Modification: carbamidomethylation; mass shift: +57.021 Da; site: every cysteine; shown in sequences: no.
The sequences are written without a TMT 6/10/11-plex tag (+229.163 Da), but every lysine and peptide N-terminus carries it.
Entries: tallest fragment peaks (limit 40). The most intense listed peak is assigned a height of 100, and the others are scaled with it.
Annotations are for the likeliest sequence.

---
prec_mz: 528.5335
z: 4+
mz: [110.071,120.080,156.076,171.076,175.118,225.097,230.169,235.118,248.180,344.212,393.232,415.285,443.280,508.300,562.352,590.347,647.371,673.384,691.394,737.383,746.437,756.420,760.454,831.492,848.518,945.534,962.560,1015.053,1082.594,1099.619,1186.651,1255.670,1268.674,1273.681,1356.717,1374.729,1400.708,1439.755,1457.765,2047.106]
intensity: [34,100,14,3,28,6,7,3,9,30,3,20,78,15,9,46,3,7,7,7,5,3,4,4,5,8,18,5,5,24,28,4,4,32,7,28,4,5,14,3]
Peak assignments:
mz,ion
110.071,imm(H)
120.080,imm(F)
175.118,y1
225.097,internal SH
230.169,whole tag
235.118,internal PH
344.212,b1
393.232,y3-18
415.285,a2
443.280,b2
508.300,y4
562.352,a3
590.347,b3
647.371,y5-17
673.384,b4-64
737.383,b4
760.454,y6-17
831.492,y7-17
848.518,y7
945.534,y8-17
962.560,y8
1082.594,y9-17
1099.619,y9
1186.651,y10
1255.670,y11-18
1273.681,y11
1356.717,y12-18
1374.729,y12
1457.765,y13-64
Proposed peptide: NVFM[Oxidation]TSSHNALRPHVR, 99%
Mods: oxidation on M4 | Formula: C88[13C]4H148N29[15N]O25S | Monoisotopic mass: 2110.1057 Da | Precursor error: -0.4 ppm | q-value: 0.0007 | From protein: Uncharacterized protein (NEMVEDRAFT_v1g207973, A7S7G4) | Protein positions: 513-528 | Taxon: Nematostella vectensis | Observed mass: 2110.105 Da | Order not fixed by the main ion series: A10-R12, P13-V15

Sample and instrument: The sample under study is from Nematostella vectensis. Recorded for this sample: material: decellularized mesoglea (extracellular matrix). Enzyme used for proteolysis: trypsin. MS instrument: Q Exactive.